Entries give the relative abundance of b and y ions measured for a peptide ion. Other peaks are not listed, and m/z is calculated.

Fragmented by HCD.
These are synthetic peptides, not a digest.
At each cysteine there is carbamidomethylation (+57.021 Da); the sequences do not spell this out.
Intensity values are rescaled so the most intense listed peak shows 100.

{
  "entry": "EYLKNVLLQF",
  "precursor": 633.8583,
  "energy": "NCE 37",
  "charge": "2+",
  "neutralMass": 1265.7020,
  "masses": [166.086,293.113,294.145,406.197,407.229,534.292,648.335,747.404,860.488],
  "heights": [100,39,22,10,2,8,21,46,26],
  "assignment": ["y(1)","b(2)","y(2)","b(3)","y(3)","b(4)","b(5)","b(6)","b(7)"]
}

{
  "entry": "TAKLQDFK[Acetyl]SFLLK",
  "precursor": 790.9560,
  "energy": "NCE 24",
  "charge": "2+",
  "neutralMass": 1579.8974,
  "masses": [147.113,173.092,260.197,301.187,373.281,414.271,520.349,542.330,604.819,607.381,657.357,661.361,704.914,717.903,740.432,777.487,804.425,924.555,974.531,1039.582,1061.563,1167.641,1208.631,1280.725,1321.715,1408.820,1434.799],
  "heights": [17,2,20,22,8,47,3,21,3,18,24,13,100,8,16,12,7,31,10,42,4,67,9,63,19,3,13],
  "assignment": ["y(1)","b(2)","y(2)","b(3)","y(3)","b(4)","y(4)","b(5)","b(10)(2+)","y(5)","b(6)","b(11)(2+)","y(11)(2+)","b(12)(2+)","y(12)(2+)","y(6)","b(7)","y(7)","b(8)","y(8)","b(9)","y(9)","b(10)","y(10)","b(11)","y(11)","b(12)"]
}

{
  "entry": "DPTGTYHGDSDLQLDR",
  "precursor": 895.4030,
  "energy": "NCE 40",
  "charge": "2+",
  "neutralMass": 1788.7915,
  "masses": [175.119,213.087,290.146,314.135,371.156,403.230,472.204,516.207,531.289,578.273,635.267,644.373,659.805,738.839,759.400,772.326,789.363,837.890,846.432,961.458,1018.480,1031.406,1146.433,1155.539,1318.602,1419.650,1476.671,1577.719],
  "heights": [100,21,12,13,8,14,13,3,11,30,3,91,2,3,6,2,1,3,48,14,73,3,2,32,10,2,4,3],
  "assignment": ["y(1)","b(2)","y(2)","b(3)","b(4)","y(3)","b(5)","b(10)(2+)","y(4)","y(10)(2+)","b(6)","y(5)","y(11)(2+)","y(13)(2+)","y(6)","b(7)","y(14)(2+)","y(15)(2+)","y(7)","y(8)","y(9)","b(10)","b(11)","y(10)","y(11)","y(12)","y(13)","y(14)"]
}

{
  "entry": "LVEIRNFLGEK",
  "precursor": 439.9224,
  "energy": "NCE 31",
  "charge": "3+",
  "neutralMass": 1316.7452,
  "masses": [147.113,213.160,276.155,333.177,342.202,432.240,446.261,488.782,553.304,593.329,602.838,707.372,863.473,872.499,976.557],
  "heights": [27,13,4,19,2,3,5,30,100,1,63,2,1,4,2],
  "assignment": ["y(1)","b(2)","y(2)","y(3)","b(3)","y(7)(2+)","y(4)","y(8)(2+)","y(9)(2+)","y(5)","y(10)(2+)","y(6)","y(7)","b(7)","y(8)"]
}

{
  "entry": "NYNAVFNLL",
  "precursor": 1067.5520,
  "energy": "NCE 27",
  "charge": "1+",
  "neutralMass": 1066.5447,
  "masses": [245.186,278.114,359.229,392.156,463.194,506.297,562.262,605.366,709.330,823.373,936.457],
  "heights": [3,34,3,26,100,7,43,3,15,13,33],
  "assignment": ["y(2)","b(2)","y(3)","b(3)","b(4)","y(4)","b(5)","y(5)","b(6)","b(7)","b(8)"]
}

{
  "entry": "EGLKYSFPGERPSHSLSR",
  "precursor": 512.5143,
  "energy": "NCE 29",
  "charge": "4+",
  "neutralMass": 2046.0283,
  "masses": [175.119,187.071,262.151,300.167,375.235,408.214,457.237,462.267,470.260,529.263,534.781,540.602,563.292,583.301,591.314,611.818,640.003,678.346,685.352,686.358,724.862,728.868,810.400,825.414],
  "heights": [2,1,2,1,3,48,3,12,2,2,2,2,25,5,1,100,2,8,3,1,2,3,2,5],
  "assignment": ["y(1)","b(2)","y(2)","y(5)(2+)","y(3)","y(11)(3+)","y(12)(3+)","y(4)","y(8)(2+)","b(14)(3+)","y(9)(2+)","y(14)(3+)","y(10)(2+)","y(15)(3+)","b(5)","y(11)(2+)","y(17)(3+)","b(6)","y(12)(2+)","y(6)","b(13)(2+)","y(13)(2+)","y(14)(2+)","b(7)"]
}

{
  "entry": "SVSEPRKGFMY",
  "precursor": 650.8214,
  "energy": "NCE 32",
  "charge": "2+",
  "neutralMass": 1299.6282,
  "masses": [182.081,187.108,274.140,313.122,449.734,494.764,514.255,557.771,560.284,607.305,645.307,656.336,784.431,801.408,841.453,898.460,988.521,1027.503,1114.535,1119.562],
  "heights": [15,50,15,13,21,3,4,44,5,12,3,2,4,3,5,100,13,12,94,4],
  "assignment": ["y(1)","b(2)","b(3)","y(2)","y(7)(2+)","b(9)(2+)","y(8)(2+)","y(9)(2+)","b(10)(2+)","y(10)(2+)","y(5)","b(6)","b(7)","y(6)","b(8)","y(7)","b(9)","y(8)","y(9)","b(10)"]
}

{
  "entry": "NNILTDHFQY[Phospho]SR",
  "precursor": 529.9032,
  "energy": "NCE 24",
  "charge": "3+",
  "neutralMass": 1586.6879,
  "masses": [229.093,342.177,459.187,505.181,516.700,567.224,623.766,633.239,680.308,737.330,780.308],
  "heights": [23,10,4,2,10,42,100,2,56,6,3],
  "assignment": ["b(2)","b(3)","y(6)(2+)","y(3)","y(7)(2+)","y(8)(2+)","y(9)(2+)","y(4)","y(10)(2+)","y(11)(2+)","y(5)"]
}

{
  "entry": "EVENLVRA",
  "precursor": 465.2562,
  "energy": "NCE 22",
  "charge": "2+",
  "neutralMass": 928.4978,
  "masses": [229.118,246.156,286.679,345.224,351.201,358.161,400.735,420.732,458.309,472.204,572.352,585.288,684.356,701.394,800.462],
  "heights": [28,85,4,83,16,5,5,6,41,2,65,6,22,100,2],
  "assignment": ["b(2)","y(2)","y(5)(2+)","y(3)","y(6)(2+)","b(3)","y(7)(2+)","b(7)(2+)","y(4)","b(4)","y(5)","b(5)","b(6)","y(6)","y(7)"]
}

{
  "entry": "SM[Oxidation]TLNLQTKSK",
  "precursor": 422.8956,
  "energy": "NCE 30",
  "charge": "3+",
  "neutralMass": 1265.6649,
  "masses": [147.113,232.147,234.145,235.075,336.122,352.719,362.240,409.740,449.206,463.287,466.282,516.806,563.249,590.324,591.346,676.333,704.430,818.473,931.557],
  "heights": [38,4,53,62,21,10,25,29,8,100,36,37,20,4,65,10,40,90,11],
  "assignment": ["y(1)","y(4)(2+)","y(2)","b(2)","b(3)","y(6)(2+)","y(3)","y(7)(2+)","b(4)","y(4)","y(8)(2+)","y(9)(2+)","b(5)","y(10)(2+)","y(5)","b(6)","y(6)","y(7)","y(8)"]
}

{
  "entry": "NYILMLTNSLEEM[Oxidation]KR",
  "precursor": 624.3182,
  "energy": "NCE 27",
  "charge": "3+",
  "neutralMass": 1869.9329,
  "masses": [175.119,278.114,391.198,450.249,504.282,511.750,562.274,579.292,618.816,684.336,708.334,740.879,797.421,821.419,878.952,908.451,1022.494,1123.541,1236.625],
  "heights": [7,38,34,2,4,4,15,4,29,52,7,100,74,3,4,4,9,8,3],
  "assignment": ["y(1)","b(2)","b(3)","y(3)","b(4)","y(8)(2+)","y(9)(2+)","y(4)","y(10)(2+)","y(11)(2+)","y(5)","y(12)(2+)","y(13)(2+)","y(6)","y(14)(2+)","y(7)","y(8)","y(9)","y(10)"]
}

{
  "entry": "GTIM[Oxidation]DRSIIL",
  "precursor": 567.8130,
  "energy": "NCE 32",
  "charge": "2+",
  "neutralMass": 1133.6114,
  "masses": [132.102,159.076,245.186,389.182,432.236,445.724,488.778,601.403,716.430,777.356,863.466,890.440,976.550,1003.524],
  "heights": [17,6,29,4,13,3,5,3,12,23,42,100,9,24],
  "assignment": ["y(1)","b(2)","y(2)","b(7)(2+)","y(7)(2+)","b(8)(2+)","y(8)(2+)","y(5)","y(6)","b(7)","y(7)","b(8)","y(8)","b(9)"]
}

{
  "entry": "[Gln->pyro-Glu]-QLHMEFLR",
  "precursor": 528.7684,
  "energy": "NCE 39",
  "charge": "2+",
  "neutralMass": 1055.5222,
  "masses": [175.119,225.123,288.203,362.182,416.710,435.271,493.223,564.314,622.265,695.354,769.334,832.413],
  "heights": [43,2,9,84,43,33,9,56,15,100,4,8],
  "assignment": ["y(1)","b(2)","y(2)","b(3)","y(6)(2+)","y(3)","b(4)","y(4)","b(5)","y(5)","b(6)","y(6)"]
}